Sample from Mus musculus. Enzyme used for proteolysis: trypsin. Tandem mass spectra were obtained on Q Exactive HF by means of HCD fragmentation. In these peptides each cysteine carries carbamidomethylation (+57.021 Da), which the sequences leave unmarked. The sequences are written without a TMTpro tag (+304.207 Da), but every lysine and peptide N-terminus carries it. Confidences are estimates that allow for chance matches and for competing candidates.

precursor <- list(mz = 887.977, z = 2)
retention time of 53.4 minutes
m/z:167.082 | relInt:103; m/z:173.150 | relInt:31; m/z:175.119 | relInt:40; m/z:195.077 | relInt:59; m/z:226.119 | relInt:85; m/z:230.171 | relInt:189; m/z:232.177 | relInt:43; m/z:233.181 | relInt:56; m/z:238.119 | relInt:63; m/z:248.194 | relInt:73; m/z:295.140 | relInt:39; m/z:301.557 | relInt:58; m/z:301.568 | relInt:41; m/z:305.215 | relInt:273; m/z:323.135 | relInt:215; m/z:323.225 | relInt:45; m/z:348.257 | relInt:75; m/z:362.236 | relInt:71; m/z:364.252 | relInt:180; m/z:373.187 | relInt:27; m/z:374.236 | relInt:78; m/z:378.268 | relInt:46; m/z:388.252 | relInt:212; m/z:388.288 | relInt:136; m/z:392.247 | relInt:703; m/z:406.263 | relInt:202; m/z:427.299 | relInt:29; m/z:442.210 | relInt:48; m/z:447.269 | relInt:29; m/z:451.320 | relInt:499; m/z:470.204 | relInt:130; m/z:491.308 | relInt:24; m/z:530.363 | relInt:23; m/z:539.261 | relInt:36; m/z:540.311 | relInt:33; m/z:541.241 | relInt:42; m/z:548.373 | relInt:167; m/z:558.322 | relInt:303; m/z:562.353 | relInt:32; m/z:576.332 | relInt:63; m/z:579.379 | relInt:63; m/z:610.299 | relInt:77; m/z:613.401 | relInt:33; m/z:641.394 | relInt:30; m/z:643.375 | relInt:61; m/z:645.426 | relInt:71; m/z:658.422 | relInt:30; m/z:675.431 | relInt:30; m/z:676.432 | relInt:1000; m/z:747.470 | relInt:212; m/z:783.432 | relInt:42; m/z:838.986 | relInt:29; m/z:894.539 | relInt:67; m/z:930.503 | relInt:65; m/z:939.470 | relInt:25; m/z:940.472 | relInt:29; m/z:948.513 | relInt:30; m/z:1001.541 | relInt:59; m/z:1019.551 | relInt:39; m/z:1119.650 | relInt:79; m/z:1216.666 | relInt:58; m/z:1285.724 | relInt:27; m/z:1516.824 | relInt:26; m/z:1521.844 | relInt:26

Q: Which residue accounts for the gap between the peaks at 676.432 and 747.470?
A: The residue matching the gap of 71.038 is alanine (A), residue mass 71.037.

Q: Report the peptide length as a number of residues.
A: 10 residues long.

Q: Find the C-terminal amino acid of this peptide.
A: Lysine, symbol K.

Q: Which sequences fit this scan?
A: SPS(+79.97)PQFAPQK
Match probability: 99%
Lower-ranked matches: none in contention

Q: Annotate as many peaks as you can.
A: internal PQ 226.119 | tag ion 305.215 | a1 364.252 | internal PQF 373.187 | b1 392.247 | y1 451.320 | b3-H3PO4 558.322 | y2-NH3 562.353 | y2 579.379 | y3-H2O 658.422 | y3 676.432 | y4 747.470 | b5-H3PO4 783.432 | prec-H3PO4^2 838.986 | y5 894.539 | b6-H3PO4 930.503 | b7-H3PO4 1001.541 | y7 1119.650 | y9-H3PO4 1285.724

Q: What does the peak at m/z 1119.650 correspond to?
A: Identity of m/z 1119.650: y7 - the last 7 residues (PQFAPQK), charge 1+.

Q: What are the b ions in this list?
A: b1.